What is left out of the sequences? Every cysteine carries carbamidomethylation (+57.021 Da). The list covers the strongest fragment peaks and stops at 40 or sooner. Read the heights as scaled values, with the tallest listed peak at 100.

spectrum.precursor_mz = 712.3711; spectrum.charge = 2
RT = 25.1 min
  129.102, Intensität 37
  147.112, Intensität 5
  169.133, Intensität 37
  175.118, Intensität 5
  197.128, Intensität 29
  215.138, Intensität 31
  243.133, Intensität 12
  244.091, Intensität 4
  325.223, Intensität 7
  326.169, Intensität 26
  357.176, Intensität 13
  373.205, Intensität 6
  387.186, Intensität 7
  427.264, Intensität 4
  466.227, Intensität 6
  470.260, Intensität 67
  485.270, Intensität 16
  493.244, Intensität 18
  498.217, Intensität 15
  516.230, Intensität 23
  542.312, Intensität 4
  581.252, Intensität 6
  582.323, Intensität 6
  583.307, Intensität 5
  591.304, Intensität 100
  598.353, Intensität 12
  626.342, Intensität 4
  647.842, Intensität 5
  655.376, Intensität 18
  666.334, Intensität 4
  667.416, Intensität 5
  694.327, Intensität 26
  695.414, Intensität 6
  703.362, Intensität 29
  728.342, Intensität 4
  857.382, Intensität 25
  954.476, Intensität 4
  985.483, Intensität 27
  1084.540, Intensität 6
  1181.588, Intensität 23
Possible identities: {"ELPVKEEEPPEK": 0.99}
Modified residues: none; Mass error: +2.4 ppm; Matched intensity: 74%; Bond coverage: 9 of 11; Organism: Homo sapiens; Neutral mass: 1422.728 Da; Stretches of unproven order: P10-E11
Peak labels: 129.102: y1-18, 147.112: y1, 169.133: internal PV-28, 197.128: internal PV, 215.138: a2, 243.133: b2, 325.223: internal PVK, 373.205: y3, 387.186: internal KEE, 470.260: y4, 493.244: y8^2, 516.230: internal KEEE, 583.307: internal PVKEE, 591.304: y10^2, 647.842: y11^2, 703.362: p-18^2, 728.342: y6, 857.382: y7, 954.476: b8, 985.483: y8, 1084.540: y9, 1181.588: y10

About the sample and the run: The biological material was derived from Homo sapiens. Spectra were acquired by HCD fragmentation.